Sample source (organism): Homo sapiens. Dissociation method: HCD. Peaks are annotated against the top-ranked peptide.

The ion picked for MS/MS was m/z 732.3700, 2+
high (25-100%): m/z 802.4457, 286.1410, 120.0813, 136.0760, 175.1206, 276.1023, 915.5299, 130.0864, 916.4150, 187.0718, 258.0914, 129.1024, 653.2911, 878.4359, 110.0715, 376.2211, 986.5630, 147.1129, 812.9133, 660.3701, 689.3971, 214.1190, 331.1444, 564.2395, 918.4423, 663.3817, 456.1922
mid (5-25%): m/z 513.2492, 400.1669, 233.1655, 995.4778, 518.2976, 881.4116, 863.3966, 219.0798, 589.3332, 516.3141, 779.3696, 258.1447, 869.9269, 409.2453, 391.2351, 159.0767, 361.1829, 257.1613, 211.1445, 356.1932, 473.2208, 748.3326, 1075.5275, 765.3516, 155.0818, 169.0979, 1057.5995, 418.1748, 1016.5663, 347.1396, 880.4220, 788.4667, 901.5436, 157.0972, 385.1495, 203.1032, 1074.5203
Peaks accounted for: {"147.1129": "y1 +K", "376.2211": "y3 +TQ", "518.2976": "y5 +AA", "589.3332": "y6 +A", "660.3701": "y7 +A", "802.4457": "y9 +AA", "915.5299": "y10 +L", "986.5630": "y11 +A", "1057.5995": "y12 +A", "219.0798": "b2 +MS", "276.1023": "b3 +G", "129.1024": "y1-H2O", "130.0864": "y1-NH3", "257.1613": "y2-H2O", "258.1447": "y2-NH3", "258.0914": "b3-H2O", "214.1190": "int. AAA", "331.1444": "int. GMAA", "347.1396": "int. SGMA"}
Potential peptides:
1. MSGMAALAAAAAATQK (prob. 0.99)
Mods: none; Elemental formula: C60H106N18O20S2; Theoretical neutral mass: 1462.7272 Da; Share of listed intensity explained: 37%; Cleavages seen: 11 of 15; Species: Homo sapiens; Residues the ladder does not order: M1-S2, T14-Q15